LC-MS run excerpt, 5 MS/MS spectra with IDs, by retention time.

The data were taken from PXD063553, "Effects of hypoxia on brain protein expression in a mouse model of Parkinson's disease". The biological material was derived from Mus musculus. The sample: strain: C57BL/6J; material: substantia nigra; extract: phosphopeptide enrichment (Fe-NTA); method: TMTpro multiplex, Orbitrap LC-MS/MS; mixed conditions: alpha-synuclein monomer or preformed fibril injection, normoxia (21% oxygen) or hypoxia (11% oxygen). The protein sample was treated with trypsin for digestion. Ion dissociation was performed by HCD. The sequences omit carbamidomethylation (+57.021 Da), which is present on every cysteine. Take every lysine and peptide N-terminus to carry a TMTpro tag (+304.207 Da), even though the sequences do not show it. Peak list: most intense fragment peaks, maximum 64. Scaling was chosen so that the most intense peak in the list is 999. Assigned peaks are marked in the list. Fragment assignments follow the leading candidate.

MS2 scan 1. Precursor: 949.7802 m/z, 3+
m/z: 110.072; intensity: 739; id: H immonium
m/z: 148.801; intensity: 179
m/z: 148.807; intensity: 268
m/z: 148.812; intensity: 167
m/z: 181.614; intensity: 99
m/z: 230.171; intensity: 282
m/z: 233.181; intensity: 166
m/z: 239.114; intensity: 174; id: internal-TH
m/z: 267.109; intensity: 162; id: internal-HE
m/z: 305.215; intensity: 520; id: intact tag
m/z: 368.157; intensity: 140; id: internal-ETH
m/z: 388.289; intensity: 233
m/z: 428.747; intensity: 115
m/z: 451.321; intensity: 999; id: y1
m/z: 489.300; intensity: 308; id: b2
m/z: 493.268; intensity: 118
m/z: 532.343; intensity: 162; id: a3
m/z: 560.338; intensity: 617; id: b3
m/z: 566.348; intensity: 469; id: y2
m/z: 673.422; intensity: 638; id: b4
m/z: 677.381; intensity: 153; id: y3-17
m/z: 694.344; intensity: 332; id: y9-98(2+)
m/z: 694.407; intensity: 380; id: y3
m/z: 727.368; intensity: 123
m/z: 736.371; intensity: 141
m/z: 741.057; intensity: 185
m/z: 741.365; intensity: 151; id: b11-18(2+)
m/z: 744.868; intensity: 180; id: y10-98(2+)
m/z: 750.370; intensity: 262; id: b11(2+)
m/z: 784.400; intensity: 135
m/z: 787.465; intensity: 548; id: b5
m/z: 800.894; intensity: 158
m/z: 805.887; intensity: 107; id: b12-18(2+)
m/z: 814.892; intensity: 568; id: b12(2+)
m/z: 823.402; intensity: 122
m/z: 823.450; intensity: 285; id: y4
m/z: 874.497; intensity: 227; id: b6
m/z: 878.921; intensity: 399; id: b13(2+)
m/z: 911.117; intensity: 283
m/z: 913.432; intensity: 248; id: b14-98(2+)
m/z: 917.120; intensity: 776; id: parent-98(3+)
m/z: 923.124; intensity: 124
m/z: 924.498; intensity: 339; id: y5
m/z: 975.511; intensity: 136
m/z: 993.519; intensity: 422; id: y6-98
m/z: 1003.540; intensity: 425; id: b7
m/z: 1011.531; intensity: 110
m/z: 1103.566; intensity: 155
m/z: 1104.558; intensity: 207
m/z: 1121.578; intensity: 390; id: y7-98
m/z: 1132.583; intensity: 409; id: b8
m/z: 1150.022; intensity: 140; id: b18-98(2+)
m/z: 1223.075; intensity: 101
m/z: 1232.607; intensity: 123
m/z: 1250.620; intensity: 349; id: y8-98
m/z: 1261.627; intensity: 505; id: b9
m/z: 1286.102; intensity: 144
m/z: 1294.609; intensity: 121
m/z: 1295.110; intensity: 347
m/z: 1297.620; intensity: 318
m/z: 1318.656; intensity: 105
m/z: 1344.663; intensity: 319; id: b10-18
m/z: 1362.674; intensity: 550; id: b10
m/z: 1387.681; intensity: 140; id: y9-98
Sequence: PSALNSEEETHEQS[Phospho]TEQDK
Conf.: firm
Elemental formula: C102[13C]14H186N27[15N]4O49P
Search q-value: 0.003
Taxon: Mus musculus
Precursor neutral mass: 2846.319 Da
Residues the ladder does not order: P1-S2

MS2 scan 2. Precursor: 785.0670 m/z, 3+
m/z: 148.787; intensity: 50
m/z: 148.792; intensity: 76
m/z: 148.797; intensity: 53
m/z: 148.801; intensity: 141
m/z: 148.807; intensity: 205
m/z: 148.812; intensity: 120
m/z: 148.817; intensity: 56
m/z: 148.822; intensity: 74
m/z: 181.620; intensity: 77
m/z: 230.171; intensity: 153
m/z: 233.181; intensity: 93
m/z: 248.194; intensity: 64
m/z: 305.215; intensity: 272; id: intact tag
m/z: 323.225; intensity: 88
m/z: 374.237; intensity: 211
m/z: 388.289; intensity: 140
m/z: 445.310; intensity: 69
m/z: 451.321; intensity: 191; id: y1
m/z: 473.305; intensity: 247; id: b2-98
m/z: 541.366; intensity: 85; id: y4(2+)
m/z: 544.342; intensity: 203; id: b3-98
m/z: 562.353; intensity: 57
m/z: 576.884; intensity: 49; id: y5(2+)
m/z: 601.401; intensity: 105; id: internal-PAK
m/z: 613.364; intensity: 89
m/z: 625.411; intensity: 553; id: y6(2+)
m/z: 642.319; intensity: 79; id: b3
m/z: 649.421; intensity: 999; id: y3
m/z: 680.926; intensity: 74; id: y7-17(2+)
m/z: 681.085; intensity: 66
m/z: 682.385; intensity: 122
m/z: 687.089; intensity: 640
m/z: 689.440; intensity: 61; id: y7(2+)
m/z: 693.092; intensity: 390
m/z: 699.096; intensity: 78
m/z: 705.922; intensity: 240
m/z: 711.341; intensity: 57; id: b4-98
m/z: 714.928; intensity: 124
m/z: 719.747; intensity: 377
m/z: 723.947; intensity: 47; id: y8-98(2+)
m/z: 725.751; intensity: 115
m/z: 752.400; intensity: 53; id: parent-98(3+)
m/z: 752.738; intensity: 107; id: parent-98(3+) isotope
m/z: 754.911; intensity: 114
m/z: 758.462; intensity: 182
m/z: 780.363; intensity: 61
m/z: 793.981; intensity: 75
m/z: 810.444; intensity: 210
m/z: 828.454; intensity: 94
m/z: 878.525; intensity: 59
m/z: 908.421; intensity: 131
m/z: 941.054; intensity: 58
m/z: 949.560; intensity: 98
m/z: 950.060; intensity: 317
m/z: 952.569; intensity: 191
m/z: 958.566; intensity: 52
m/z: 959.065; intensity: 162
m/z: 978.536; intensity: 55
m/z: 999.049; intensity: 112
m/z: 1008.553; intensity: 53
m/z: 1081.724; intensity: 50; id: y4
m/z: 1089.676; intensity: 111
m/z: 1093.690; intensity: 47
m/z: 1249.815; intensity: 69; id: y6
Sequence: S[Phospho]VAS[Phospho]S[Phospho]QPAKPTK
Conf.: firm
Elemental formula: C75[13C]21H167N18[15N]6O36P3
Taxon: Mus musculus
Precursor neutral mass: 2352.179 Da
Residues the ladder does not order: S1-A3, P10-T11

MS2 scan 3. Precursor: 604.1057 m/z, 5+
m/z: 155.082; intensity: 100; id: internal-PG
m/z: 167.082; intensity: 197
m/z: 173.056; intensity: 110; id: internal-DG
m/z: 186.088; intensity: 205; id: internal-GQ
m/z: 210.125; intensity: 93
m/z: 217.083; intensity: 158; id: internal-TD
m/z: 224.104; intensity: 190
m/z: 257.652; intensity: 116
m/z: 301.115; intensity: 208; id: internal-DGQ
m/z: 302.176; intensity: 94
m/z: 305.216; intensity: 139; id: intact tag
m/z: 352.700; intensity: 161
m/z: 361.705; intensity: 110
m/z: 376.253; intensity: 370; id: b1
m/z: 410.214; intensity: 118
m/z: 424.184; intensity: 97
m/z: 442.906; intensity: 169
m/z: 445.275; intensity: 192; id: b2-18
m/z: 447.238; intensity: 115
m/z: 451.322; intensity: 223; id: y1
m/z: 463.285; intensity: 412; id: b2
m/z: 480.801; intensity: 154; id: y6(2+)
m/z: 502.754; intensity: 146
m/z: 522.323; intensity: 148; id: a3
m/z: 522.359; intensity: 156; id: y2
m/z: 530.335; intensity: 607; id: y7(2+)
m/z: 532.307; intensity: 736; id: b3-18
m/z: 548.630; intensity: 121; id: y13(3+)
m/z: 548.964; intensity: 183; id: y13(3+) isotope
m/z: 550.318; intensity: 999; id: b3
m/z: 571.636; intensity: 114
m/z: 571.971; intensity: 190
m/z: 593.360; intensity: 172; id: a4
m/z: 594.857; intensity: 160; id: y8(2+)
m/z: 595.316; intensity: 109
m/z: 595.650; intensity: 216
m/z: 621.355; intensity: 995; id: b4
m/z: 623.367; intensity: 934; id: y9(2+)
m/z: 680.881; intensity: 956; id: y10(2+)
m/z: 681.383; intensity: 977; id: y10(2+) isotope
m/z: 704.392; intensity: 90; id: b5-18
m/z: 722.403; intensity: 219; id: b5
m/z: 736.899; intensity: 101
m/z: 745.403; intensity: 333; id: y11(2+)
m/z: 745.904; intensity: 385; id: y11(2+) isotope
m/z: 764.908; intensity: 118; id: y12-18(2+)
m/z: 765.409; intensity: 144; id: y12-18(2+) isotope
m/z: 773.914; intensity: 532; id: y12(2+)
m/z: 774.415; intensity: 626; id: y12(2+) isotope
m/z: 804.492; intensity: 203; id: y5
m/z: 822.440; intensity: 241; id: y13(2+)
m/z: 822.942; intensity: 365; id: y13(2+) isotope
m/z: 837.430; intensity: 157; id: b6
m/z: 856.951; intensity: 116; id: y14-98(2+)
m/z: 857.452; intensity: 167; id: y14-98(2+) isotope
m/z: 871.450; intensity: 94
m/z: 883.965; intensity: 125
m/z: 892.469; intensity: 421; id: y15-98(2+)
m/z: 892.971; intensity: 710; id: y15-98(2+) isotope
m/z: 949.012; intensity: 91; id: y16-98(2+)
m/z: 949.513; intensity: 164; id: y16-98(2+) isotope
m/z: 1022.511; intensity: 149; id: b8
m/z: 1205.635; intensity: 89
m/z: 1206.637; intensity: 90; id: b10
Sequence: ASSATDGQLAS[Phospho]PGEN[Deamidated]GEVRPGQAK
Conf.: good
Elemental formula: C110[13C]14H205N32[15N]4O48P
Taxon: Mus musculus
Precursor neutral mass: 3015.492 Da
Residues the ladder does not order: G7-Q8, L9-A10, P20-Q22

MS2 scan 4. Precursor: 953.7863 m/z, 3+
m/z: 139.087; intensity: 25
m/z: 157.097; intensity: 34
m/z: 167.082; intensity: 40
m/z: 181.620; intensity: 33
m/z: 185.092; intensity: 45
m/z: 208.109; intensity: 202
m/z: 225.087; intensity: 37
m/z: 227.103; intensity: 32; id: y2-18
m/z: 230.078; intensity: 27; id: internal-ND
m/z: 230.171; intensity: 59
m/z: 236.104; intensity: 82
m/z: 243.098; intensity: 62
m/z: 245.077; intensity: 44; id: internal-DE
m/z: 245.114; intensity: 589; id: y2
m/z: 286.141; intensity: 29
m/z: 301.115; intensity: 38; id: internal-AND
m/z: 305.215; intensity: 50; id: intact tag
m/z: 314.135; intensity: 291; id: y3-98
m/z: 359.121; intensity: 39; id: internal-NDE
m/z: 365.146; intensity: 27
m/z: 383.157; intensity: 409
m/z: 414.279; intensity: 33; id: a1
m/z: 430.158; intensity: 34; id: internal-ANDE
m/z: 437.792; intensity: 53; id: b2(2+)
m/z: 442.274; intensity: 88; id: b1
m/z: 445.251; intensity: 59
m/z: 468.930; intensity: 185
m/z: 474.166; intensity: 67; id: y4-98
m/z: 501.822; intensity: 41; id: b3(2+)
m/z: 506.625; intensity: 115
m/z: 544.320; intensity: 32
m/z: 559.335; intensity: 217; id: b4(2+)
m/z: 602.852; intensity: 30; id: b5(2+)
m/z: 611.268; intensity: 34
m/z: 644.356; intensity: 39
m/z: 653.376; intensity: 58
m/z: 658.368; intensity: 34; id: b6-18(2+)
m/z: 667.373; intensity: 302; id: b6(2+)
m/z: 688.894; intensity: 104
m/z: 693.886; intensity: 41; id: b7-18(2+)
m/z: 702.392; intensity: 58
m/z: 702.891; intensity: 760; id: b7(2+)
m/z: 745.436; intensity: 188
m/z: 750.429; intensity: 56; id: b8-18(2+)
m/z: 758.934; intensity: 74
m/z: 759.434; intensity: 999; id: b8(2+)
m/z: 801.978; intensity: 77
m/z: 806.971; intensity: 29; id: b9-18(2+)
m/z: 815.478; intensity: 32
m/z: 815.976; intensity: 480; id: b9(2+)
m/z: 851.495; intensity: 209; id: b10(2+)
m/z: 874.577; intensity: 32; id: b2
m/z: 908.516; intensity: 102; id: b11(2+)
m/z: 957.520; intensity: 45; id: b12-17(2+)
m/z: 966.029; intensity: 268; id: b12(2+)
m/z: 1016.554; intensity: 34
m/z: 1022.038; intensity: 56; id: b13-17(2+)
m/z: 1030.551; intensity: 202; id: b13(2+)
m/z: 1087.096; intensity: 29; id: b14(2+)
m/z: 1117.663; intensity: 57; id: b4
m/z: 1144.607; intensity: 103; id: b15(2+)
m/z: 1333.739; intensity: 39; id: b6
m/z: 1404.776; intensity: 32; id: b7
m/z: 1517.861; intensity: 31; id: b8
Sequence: HKQN[Deamidated]SEALIANDELDCS[Phospho]PE
Conf.: good
Elemental formula: C104[13C]14H190N27[15N]4O46PS
Taxon: Mus musculus
Precursor neutral mass: 2858.337 Da
Residues the ladder does not order: C16-S17, P18-E19

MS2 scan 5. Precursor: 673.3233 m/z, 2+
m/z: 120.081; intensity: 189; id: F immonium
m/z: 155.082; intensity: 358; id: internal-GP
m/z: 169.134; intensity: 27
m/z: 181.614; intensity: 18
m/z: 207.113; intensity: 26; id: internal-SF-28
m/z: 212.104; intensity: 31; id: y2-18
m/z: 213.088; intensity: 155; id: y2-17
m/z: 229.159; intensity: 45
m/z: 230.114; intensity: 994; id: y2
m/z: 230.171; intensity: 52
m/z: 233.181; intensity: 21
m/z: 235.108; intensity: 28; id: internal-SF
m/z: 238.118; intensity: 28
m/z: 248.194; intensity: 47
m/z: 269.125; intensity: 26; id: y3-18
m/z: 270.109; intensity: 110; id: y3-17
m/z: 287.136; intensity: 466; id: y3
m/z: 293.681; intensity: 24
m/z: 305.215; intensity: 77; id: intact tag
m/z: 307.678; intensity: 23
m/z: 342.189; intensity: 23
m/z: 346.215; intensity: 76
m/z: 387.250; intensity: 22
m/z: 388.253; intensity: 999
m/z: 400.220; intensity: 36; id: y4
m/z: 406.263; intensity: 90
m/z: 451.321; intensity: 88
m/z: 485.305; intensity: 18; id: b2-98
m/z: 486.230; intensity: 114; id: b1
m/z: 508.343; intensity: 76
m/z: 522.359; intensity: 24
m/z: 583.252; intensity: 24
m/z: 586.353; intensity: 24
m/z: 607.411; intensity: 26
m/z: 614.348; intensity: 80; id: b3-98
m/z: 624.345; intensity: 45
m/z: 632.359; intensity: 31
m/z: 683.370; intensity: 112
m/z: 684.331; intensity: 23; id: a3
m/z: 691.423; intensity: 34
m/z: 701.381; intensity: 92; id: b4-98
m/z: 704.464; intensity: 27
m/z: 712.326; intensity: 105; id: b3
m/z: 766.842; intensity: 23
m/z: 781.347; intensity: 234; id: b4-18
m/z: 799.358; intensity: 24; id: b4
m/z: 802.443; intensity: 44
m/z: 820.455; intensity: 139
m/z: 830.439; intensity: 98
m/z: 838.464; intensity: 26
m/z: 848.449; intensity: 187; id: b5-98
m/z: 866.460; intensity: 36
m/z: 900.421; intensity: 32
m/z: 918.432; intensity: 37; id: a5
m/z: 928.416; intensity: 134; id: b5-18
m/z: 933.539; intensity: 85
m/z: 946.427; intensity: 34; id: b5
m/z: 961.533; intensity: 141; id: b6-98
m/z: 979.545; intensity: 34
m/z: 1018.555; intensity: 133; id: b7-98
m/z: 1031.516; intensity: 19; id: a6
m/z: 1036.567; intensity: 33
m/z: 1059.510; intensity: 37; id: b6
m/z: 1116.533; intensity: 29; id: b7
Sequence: T[Phospho]PESFLGPN
Conf.: firm
Elemental formula: C51[13C]7H90N11[15N]2O21P
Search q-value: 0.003
Precursor neutral mass: 1344.632 Da
Residues the ladder does not order: P2-E3, P8-N9